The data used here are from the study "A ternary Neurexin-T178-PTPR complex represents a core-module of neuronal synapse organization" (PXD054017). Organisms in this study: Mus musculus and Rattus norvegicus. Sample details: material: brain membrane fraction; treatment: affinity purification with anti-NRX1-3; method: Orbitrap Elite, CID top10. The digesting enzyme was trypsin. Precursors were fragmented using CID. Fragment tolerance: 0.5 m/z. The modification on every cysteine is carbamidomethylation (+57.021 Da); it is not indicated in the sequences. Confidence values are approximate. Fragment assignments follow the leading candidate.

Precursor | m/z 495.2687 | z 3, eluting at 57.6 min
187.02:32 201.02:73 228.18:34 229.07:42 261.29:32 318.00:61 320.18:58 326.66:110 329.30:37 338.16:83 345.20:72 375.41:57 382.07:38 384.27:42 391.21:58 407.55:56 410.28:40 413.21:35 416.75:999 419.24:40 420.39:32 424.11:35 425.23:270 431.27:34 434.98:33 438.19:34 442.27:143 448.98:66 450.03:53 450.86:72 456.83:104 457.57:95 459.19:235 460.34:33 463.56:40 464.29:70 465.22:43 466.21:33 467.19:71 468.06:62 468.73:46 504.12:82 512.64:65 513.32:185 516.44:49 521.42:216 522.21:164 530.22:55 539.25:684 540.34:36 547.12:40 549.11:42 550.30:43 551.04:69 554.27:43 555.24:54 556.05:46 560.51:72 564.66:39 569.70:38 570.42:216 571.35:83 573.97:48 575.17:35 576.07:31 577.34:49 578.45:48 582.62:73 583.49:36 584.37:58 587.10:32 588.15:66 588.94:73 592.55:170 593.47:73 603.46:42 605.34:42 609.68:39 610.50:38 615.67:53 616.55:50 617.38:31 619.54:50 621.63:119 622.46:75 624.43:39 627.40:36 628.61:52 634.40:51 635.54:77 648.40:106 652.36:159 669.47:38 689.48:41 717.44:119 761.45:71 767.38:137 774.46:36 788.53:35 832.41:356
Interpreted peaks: 338.16 [y2 +YR]; 425.23 [y3 +S]; 539.25 [y4 +N]; 652.36 [y5 +L]; 326.66 [y5 2+]; 767.38 [y6 +D]; 457.57 [y7 2+ +F]; 228.18 [b2 +KV]; 329.30 [b3 +T]; 442.27 [b4 +I]; 513.32 [b5 +A]; 570.42 [b6 +G]; 717.44 [b7 +F]; 832.41 [b8 +D]; 416.75 [b8 2+]; 540.34 [y4 M+1]; 571.35 [b6 M+1]
Top hit: KVTIAGFDLNSYR
Certainty: confident
Mods: none | Monoisotopic mass: 1482.7831 Da | Precursor error: +0.8 ppm | Share of listed intensity explained: 44% | Backbone bonds with an ion: 10 of 12 | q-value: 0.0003 | Neutral mass: 1482.784 Da